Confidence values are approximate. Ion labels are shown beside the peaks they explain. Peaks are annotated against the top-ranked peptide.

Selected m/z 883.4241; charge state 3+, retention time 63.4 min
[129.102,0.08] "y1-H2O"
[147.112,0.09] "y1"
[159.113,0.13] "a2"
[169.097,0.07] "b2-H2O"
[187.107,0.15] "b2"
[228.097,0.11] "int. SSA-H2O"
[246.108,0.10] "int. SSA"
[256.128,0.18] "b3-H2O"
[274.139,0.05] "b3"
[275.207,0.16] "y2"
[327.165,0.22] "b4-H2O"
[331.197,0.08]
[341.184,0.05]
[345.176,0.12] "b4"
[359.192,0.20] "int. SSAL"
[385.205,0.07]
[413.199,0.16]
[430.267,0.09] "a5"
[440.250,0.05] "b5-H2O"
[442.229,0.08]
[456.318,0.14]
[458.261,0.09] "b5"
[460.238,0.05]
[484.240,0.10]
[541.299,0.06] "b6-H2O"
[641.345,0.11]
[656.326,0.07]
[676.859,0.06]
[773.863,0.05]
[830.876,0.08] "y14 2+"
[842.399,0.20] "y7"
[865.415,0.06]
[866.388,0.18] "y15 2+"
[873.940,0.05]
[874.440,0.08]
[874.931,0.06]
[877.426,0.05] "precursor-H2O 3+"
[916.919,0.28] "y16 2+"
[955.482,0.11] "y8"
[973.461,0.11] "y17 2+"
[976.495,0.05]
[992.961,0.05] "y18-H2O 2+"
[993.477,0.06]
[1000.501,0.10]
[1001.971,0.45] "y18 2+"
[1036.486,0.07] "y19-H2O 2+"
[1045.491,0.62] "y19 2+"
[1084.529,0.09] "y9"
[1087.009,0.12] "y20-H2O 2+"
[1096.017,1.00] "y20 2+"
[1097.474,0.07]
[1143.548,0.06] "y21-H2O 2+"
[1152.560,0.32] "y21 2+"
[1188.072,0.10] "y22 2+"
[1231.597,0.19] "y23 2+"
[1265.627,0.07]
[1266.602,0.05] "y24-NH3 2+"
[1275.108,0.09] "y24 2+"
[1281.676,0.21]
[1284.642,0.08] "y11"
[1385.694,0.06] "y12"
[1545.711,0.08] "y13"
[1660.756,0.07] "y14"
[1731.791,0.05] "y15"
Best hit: VSSALTSGLTADC[Carbamidomethyl]TSLEIGEHEDKK
Confidence in the match: secure
Precursor error: -5.4 ppm
Matched intensity: 78%
Bonds covered: 19 of 24
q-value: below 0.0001
Precursor neutral mass: 2647.250 Da

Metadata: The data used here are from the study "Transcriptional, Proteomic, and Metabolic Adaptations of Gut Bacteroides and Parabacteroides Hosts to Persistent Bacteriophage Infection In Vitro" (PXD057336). The peptides result from digestion with trypsin. The instrument in this experiment was Orbitrap Exploris 480; ions were fragmented by HCD.